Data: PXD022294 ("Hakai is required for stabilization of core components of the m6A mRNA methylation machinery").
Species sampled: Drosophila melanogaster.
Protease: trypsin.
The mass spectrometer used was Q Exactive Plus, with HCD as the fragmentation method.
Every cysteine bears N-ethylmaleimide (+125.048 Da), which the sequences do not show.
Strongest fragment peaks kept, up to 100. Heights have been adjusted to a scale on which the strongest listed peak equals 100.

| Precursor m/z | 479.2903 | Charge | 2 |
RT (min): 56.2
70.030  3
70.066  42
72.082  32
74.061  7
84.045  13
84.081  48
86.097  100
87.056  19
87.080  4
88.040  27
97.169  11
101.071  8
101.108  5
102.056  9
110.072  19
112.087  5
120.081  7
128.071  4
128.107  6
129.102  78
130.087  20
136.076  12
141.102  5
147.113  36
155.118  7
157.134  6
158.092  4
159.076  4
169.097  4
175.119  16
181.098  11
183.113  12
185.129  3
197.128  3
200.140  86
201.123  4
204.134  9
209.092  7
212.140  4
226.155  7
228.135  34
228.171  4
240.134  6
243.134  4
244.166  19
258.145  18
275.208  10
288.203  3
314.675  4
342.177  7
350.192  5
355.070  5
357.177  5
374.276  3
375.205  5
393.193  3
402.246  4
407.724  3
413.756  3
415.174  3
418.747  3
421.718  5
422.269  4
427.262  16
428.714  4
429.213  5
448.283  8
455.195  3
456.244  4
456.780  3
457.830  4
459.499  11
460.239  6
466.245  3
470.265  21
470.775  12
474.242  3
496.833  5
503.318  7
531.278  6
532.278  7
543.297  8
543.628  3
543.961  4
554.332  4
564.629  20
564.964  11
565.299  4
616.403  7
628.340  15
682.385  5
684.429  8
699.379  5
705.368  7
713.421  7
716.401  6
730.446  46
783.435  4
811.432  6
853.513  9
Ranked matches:
1. NINIEVKK | confident, 99%
Theoretical neutral mass: 956.5655 Da
Matched intensity: 51%
Bond coverage: 7 of 7
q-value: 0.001
From protein: ABC-type glutathione-S-conjugate transporter (MRP, Q7KTC0)
Protein positions: 666-673
Taxon: Drosophila melanogaster
Residues the ladder does not order: none
Fragment matches: 72.082 imm. V, 84.045 imm. E-H2O, 84.081 imm. K-NH3, 86.097 imm. L/I, 87.056 a1, 101.108 imm. K, 102.056 imm. E, 129.102 y1-H2O, 130.087 y1-NH3, 147.113 y1, 200.140 a2, 228.135 b2, 275.208 y2, 342.177 b3, 357.177 internal NIE, 374.276 y3, 413.756 y7-NH3^2+, 422.269 y7^2+, 456.244 internal NIEV, 470.775 parent-NH3^2+, 503.318 y4, 616.403 y5, 713.421 y6-NH3, 730.446 y6